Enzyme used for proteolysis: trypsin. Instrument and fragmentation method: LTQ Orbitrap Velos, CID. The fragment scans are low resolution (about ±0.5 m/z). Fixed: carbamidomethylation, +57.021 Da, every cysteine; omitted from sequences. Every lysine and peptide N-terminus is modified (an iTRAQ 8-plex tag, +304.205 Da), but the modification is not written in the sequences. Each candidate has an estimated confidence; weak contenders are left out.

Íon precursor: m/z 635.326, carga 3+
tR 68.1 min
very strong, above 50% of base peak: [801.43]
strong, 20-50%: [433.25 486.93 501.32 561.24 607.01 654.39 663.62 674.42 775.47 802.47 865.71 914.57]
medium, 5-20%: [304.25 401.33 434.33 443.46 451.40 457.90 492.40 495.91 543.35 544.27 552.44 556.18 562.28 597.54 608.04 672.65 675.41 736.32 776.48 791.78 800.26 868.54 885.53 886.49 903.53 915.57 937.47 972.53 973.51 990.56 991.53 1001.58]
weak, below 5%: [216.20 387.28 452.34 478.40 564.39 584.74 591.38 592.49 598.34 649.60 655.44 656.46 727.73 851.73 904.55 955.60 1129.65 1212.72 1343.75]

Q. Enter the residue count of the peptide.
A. 13 residues.

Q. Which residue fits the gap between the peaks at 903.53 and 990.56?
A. The separation is 87.03, consistent with serine (S) at residue mass 87.03.

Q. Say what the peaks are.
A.
y2: 304.25
y3: 433.25
y4: 561.24
y5: 674.42
y6: 775.47
y7: 903.53
y8: 990.56
y8^2: 495.91
y9^2: 552.44
b2: 597.54
b4: 801.43
b4^2: 401.33
b5: 914.57
b5^2: 457.90
b6: 1001.58
b6^2: 501.32
b7: 1129.65
b9: 1343.75
b9^2: 672.65
b12^2: 865.71
y5-H2O: 656.46
y7-H2O: 885.53
y7-H2O^2: 443.46
y8-H2O: 972.53
y8-H2O^2: 486.93
b6-H2O^2: 492.40
b8-H2O: 1212.72
b8-H2O^2: 607.01
b9-H2O^2: 663.62
y4-H2O or y9-H2O^2: 543.35
b3 or y11^2: 654.39
b10^2 or y12^2: 736.32
y4 M+1: 562.28
b2 M+1: 598.34
y5 M+1: 675.41
y6 M+1: 776.48
b4 M+1: 802.47
y7 M+1: 904.55
b5 M+1: 915.57
y8-H2O M+1: 973.51
y8 M+1: 991.53

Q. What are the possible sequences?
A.
1. EYGFISQTLQEER, 99%